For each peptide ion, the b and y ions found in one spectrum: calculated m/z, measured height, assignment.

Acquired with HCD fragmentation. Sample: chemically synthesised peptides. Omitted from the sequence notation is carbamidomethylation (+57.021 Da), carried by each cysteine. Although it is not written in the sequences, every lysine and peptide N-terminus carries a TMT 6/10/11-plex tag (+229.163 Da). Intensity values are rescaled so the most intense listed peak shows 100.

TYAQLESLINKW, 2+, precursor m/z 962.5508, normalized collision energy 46
693.377   100 b4
331.218   83 b1
494.281   79 b2
565.318   70 b3
935.504   43 b6
806.461   33 b5
1022.536   29 b7
676.398   20 y3
562.355   19 y2
789.482   8 y4
989.598   4 y6
1135.620   4 b8

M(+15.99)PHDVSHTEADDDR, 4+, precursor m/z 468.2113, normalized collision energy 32
591.237   100 y5
290.146   84 y2
175.119   51 y1
720.279   41 y6
520.200   30 y4
405.173   28 y3
350.506   25 b7(3+)
363.676   25 b4(2+)
427.203   24 b9(3+)
630.260   22 y11(2+)
821.327   22 y7
456.726   20 b6(2+)
384.189   18 b8(3+)
525.255   17 b7(2+)
413.210   16 b5(2+)
306.162   12 b3(2+)
527.566   12 b12(3+)
377.206   10 b1
489.224   9 b11(3+)
523.213   8 y9(2+)
912.445   8 b6
411.167   6 y7(2+)
572.747   6 y10(2+)
825.413   6 b5
479.697   5 y8(2+)
450.882   4 b10(3+)
640.301   4 b9(2+)

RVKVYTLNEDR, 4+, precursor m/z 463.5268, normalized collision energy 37
175.119   100 y1
533.231   87 y4
290.146   48 y2
646.315   46 y5
559.663   31 b10(3+)
747.363   31 y6
603.392   30 b6(2+)
478.306   24 b8(3+)
402.597   19 b6(3+)
419.188   18 y3
716.956   17 b8(2+)
910.427   17 y7
552.868   15 b5(2+)
368.915   14 b5(3+)
471.337   12 b4(2+)
659.934   12 b7(2+)
440.292   11 b7(3+)
521.320   10 b9(3+)
193.639   7 b1(2+)
733.414   6 y10(2+)
314.560   5 b4(3+)
421.802   4 b3(2+)
485.340   4 b2
1009.495   4 y8